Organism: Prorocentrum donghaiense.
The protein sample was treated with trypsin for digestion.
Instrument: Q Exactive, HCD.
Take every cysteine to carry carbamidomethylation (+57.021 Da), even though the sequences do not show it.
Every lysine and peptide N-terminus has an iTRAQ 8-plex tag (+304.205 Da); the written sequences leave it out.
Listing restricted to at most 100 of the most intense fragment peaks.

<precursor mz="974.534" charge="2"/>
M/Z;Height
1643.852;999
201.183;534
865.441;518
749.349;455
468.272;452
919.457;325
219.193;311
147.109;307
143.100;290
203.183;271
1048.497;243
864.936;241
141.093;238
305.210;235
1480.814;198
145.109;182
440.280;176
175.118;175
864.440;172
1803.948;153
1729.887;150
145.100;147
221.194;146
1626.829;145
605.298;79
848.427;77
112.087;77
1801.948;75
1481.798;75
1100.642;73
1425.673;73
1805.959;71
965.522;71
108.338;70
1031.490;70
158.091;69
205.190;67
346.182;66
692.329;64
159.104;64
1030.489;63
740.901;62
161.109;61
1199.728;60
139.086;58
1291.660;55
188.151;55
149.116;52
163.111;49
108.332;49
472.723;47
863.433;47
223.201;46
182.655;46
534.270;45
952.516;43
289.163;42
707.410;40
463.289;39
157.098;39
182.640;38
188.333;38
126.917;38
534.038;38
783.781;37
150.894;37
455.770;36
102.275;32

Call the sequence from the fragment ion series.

The 2+ precursor ion, m/z 974.534, has neutral mass 1947.053 Da.

Starting from water plus a proton (19.018), the y series reads from the C-terminus:
y1 175.118: +156.100 = R
y? 289.163: +114.045 = tentatively N, or G + G
y? 346.182: +57.019 = G
y? 605.298: +259.116 = a gap (could be C(+57.02) + V, or M + Q, in either order)
y? 692.329: +87.031 = S
y? 749.349: +57.020 = G
y? 848.427: +99.078 = V
y? 919.457: +71.030 = A
y? 1048.497: +129.040 = E
y? 1480.814: +432.317 = K(+304.21)
How far from the last y ion to MH+? 467.25 = Y with the terminal +304.21

The b-ion series, read from the N-terminus, with a start of 1.007 (one proton):
b1 468.272: +467.265 = Y with the terminal +304.21
b? 1100.642: +632.370 = an open gap
b? 1199.728: +99.086 = V

So far the sequence reads YKEAVGS<gap 259.116>G<gap 114.045>R, with masses in place of the unread parts.

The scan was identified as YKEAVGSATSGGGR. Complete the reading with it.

- ATS: calculated 259.117, observed 259.116
- GG: calculated 114.043, observed 114.045
Whole peptide: calculated 1947.064 Da, measured 1947.053.

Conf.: confident
Peaks accounted for: Imm-R-NH3 112.09, y(1)-NH3 158.09, y(1) 175.12, y(3) 289.16, whole tag 305.21, y(4) 346.18, a(1) 440.28, b(1) 468.27, y(7) 605.30, y(8) 692.33, y(13)(2+) 740.90, y(9) 749.35, y(10) 848.43, y(11) 919.46, p-H2O(2+) 965.52, y(12)-H2O 1030.49, y(12)-H2O iso1 1031.49, y(12) 1048.50, b(4) 1100.64, b(5) 1199.73, y(13) 1480.81